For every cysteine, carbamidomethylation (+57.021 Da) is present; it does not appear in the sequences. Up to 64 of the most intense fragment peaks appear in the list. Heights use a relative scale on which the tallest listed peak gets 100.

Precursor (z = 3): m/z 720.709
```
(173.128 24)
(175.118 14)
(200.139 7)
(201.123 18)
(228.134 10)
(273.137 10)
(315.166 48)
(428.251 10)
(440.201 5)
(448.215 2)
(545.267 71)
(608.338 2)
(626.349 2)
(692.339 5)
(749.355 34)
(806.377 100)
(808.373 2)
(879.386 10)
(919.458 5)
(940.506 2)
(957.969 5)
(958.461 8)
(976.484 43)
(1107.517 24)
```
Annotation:
y1: 175.118
y4: 448.215
y5: 545.267
y5^2: 273.137
y6: 692.339
y7: 749.355
y8: 806.377
y9: 919.458
y10: 976.484
y11: 1107.517
b2: 201.123
b3: 315.166
b4: 428.251
b9: 940.506
y10-18: 958.461
a2: 173.128
internal-LN-28: 200.139
internal-LN: 228.134
internal-PVTNTL: 626.349
Assignment: SLNLPVTNTLMGLGGFPGTDR
Confidence in the match: 0.95
Modifications: none; Elemental formula: C94H154N26O30S; Bonds covered: 13 of 20; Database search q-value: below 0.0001; Protein's organism: Pseudomonas putida; Residues whose order the peaks leave open: S1-L2, P5-T9, G18-D20

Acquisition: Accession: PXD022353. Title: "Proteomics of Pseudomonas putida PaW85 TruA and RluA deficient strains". The sample was taken from Pseudomonas putida KT2440. Sample conditions: strain: PaW85 (KT2440 isogenic); material: whole cells; genotype: truA deletion; medium: M9 glucose + casamino acids; time: mid-log phase. Protease for the digest: trypsin. The instrument in this experiment was LTQ Orbitrap XL.